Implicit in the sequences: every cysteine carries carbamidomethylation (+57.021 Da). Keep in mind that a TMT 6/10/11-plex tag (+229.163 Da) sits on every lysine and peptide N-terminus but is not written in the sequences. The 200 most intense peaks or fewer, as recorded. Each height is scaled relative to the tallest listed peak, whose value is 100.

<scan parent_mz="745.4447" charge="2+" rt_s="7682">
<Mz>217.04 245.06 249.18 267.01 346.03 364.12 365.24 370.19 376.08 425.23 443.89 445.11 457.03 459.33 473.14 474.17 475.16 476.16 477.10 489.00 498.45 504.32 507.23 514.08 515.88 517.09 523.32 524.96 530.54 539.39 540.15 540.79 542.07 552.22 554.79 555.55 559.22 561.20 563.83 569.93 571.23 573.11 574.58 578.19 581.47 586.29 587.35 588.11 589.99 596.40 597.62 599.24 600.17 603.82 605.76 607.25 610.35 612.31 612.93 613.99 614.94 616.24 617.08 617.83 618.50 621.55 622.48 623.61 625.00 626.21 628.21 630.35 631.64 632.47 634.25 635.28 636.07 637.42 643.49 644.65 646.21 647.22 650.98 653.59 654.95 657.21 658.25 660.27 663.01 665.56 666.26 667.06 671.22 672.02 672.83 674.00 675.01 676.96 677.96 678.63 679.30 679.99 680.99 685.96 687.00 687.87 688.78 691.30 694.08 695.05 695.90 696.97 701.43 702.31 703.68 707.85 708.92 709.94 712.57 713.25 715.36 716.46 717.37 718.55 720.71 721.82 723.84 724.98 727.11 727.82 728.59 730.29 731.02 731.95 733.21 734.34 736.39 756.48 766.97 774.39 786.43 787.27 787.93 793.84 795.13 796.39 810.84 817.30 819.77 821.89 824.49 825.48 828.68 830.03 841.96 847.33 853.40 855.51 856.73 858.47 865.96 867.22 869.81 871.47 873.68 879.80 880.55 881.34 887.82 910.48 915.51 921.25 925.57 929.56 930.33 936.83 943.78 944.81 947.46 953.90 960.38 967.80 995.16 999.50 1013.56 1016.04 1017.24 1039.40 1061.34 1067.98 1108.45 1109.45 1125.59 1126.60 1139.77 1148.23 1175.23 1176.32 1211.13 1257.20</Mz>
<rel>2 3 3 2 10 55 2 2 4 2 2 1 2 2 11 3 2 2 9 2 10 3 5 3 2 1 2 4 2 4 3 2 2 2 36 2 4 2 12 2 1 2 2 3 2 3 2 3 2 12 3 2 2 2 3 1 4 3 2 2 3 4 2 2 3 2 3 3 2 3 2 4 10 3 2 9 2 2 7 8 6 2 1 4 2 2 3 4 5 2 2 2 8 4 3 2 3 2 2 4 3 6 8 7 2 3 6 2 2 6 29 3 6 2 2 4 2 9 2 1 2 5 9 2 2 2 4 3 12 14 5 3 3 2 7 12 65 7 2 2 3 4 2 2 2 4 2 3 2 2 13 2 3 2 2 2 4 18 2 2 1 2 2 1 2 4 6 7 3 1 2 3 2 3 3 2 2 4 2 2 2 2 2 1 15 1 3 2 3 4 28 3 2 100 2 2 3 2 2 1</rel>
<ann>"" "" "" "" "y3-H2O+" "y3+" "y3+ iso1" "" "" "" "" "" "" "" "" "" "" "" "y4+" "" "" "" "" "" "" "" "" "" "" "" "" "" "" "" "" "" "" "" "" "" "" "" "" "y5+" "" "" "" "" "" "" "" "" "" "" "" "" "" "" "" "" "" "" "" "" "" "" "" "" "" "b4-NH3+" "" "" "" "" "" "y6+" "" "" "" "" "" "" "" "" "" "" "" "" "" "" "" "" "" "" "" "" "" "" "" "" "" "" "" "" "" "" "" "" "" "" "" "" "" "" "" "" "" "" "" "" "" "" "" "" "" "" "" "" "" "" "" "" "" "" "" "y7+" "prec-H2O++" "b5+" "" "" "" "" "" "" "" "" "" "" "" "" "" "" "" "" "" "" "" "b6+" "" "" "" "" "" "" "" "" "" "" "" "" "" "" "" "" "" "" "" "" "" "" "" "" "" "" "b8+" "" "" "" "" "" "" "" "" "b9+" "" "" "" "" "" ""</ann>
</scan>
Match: QALTIVGTLPFT
Match probability: 0.99
Calculated mass: 1488.8755 Da
Error: -0.4 ppm
Bond coverage: 5 of 11
Protein: Angiotensin-converting enzyme 2 (Ace2, Q8R0I0)
Location: 442-453
Taxon: Mus musculus

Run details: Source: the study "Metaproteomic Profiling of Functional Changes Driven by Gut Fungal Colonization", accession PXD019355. The analysed material came from Mus musculus. Sample details: material: jejunal tissue. The proteins were cleaved with trypsin. The instrument in this experiment was Orbitrap Fusion Lumos; ions were fragmented by CID. Fragments were measured at unit resolution, so match them within 0.5 m/z.